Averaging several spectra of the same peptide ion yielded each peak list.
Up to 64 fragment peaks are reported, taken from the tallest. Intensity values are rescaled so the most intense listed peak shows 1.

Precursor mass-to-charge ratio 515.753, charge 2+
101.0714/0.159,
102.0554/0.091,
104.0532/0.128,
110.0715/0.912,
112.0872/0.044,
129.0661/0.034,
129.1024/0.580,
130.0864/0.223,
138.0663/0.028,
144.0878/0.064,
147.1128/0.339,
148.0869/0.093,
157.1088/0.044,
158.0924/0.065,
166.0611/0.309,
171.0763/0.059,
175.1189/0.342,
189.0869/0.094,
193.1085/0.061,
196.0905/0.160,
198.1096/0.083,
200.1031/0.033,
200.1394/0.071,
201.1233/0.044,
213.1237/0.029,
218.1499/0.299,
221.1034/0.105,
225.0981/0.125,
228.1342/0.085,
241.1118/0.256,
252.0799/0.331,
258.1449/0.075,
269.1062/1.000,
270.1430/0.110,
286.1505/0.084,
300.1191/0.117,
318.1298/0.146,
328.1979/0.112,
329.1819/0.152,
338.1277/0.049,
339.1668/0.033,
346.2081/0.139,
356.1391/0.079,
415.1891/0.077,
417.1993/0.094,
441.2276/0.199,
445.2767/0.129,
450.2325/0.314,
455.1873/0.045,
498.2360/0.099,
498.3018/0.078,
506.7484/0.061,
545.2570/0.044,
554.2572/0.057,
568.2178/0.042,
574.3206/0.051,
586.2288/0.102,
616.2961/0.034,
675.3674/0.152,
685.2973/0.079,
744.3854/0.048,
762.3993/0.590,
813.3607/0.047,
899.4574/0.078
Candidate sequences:
* MHSTEVQAK (confidence 99%)
Calculated monoisotopic mass: 1029.4913 Da
Share of listed intensity explained: 75%
Bond coverage: 8 of 8
Species: Escherichia coli
Residues whose order the peaks leave open: none
Peaks accounted for: 269.11 b2; 110.07 Imm-H; 762.40 y7; 129.10 y1-H2O; 147.11 y1; 450.23 y8++; 218.15 y2; 241.11 a2; 130.09 y1-NH3; 441.23 y8-H2O++; 101.07 Imm-Q; 329.18 y3-NH3; 675.37 y6; 318.13 int(STE); 346.21 y3; 445.28 y4; 104.05 Imm-M; 225.10 int(HS); 300.12 int(STE-H2O); 328.20 y3-H2O; 586.23 b5; 417.20 int(STEV); 189.09 int(ST); 102.06 Imm-E; 228.13 int(VQ); 356.14 b3; 685.30 b6; 899.46 y8; 200.14 y2-H2O; 506.75 precursor-H2O++; 171.08 int(ST-H2O); 574.32 y5; 338.13 b3-H2O; 744.39 y7-H2O; 813.36 b7; 455.19 int(HSTE); 201.12 y2-NH3; 568.22 b5-H2O; 200.10 int(QA)

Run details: Derived from Escherichia coli. Peptides were fragmented with HCD.